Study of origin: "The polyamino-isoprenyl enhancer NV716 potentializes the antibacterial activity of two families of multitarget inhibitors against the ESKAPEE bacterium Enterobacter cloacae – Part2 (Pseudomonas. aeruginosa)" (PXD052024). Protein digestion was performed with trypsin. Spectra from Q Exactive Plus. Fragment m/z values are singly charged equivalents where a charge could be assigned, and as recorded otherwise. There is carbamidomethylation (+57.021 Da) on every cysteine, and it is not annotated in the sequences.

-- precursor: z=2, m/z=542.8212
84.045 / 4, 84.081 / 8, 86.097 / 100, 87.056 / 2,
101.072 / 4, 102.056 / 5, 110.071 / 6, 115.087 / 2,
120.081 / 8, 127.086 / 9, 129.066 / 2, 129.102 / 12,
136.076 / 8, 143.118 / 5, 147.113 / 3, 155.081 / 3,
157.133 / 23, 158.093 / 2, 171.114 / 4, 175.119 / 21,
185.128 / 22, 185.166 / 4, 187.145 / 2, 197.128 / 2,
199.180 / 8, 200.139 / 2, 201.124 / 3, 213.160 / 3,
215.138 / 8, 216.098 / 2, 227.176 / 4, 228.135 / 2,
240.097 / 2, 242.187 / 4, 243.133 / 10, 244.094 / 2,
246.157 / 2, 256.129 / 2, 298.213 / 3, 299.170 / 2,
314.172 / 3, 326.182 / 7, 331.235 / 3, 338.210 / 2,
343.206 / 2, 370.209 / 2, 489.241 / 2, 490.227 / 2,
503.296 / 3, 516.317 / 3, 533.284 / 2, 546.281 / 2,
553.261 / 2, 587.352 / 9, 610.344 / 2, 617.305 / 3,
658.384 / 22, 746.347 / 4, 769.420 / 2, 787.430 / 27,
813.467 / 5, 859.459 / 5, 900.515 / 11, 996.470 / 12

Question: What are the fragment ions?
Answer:
- imm E-H2O, 84.045
- imm K-NH3, 84.081
- imm L/I, 86.097
- imm N, 87.056
- imm E, 102.056
- y1-H2O, 129.102
- y1, 147.113
- a2, 157.133
- b2, 185.128
- int LI-CO, 199.180
- y2-H2O, 200.139
- y2-NH3, 201.124
- int IE-CO, 215.138
- int LI, 227.176
- int NI, 228.135
- int IE, 243.133
- b3, 298.213
- int ANI, 299.170
- int IEA, 314.172
- y3, 331.235
- int AANI, 370.209
- y5, 516.317
- y6, 587.352
- y7, 658.384
- y8-H2O, 769.420
- y8, 787.430
- y9, 900.515

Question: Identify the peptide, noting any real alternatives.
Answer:
#1 ALIEAAANIAK (99%)

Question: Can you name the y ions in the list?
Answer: y1, y3, y5, y6, y7, y8 and y9.

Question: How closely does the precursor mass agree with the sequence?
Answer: The error is -0.9 ppm relative to the theoretical m/z of 542.8217.

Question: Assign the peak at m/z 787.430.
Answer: m/z 787.430 is assigned as y8, that is, the last 8 residues (EAAANIAK), charge 1+.